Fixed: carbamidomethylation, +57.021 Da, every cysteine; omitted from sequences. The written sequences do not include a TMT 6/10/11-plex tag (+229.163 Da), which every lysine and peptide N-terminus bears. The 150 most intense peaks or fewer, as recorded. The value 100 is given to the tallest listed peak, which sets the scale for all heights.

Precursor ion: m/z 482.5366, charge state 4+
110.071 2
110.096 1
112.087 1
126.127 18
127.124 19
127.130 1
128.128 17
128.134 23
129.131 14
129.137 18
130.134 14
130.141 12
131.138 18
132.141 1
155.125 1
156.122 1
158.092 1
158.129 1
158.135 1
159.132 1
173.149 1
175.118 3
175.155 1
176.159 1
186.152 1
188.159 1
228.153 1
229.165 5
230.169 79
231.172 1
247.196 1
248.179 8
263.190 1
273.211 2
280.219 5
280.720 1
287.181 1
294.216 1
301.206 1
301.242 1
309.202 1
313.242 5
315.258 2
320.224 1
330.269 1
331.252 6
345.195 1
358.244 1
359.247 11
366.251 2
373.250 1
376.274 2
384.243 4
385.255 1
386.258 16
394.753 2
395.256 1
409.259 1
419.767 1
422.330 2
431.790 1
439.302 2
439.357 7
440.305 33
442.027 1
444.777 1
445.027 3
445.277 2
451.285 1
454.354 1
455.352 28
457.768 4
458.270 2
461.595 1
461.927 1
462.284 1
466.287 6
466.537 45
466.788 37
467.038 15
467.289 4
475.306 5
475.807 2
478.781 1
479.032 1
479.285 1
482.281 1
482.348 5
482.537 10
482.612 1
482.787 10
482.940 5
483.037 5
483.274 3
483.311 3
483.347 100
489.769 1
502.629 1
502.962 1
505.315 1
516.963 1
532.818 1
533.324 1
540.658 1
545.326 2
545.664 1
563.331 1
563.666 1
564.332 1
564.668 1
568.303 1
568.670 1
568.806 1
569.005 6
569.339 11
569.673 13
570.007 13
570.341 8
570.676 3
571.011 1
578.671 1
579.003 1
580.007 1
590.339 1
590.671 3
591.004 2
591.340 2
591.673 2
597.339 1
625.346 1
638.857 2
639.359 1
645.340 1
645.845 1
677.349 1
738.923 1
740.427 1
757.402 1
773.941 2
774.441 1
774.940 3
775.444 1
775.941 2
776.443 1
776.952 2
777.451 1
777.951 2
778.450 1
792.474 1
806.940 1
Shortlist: {"KM(+15.99)EDSKEK": "very likely"}
Formula: C72[13C]16H151N15[15N]4O25S
Calculated mass: 1926.1267 Da
Matched intensity: 47%
Cleavages seen: 7 of 7
Protein match: Ras-related protein Ral-A (Rala, P63321)
Location: 179-186
Precursor neutral mass: 1926.117 Da
Interpreted peaks:
| m/z | ion |
|---|---|
| 376.274 | y1 |
| 505.315 | y2 |
| 431.790 | y3++ |
| 475.306 | y4++ |
| 532.818 | y5++ |
| 597.339 | y6++ |
| 294.216 | b1++ |
| 489.769 | b4++ |
| 359.247 | y1-NH3 |
| 466.788 | y4-NH3++ |
| 466.537 | p-CH4SO++++ |
| 482.537 | p++++ |
| 230.169 | whole tag |
| 126.127 | reporter |
| 127.124 | reporter |
| 127.130 | reporter |
| 128.128 | reporter |
| 128.134 | reporter |
| 129.131 | reporter |
| 129.137 | reporter |
| 130.134 | reporter |
| 130.141 | reporter |
| 131.138 | reporter |
| 132.141 | reporter 13C |
| 231.172 | whole tag 13C |
| 467.289 | y4-NH3++ 13C |
| 475.807 | y4++ 13C |
| 482.787 | p++++ 13C |
| 483.037 | p++++ 13C2 |
| 533.324 | y5++ 13C |

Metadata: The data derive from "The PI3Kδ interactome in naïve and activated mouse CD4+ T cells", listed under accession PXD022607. In terms of species, the sample is from Mus musculus. The sample: material: CD4+ T cell blasts; extract: streptavidin affinity purification; mixed: p110δ-AviTag vs control pull-down, unstimulated vs TCR-stimulated. Proteins were proteolysed with trypsin. Spectra were acquired by HCD fragmentation; the instrument was Q Exactive Plus.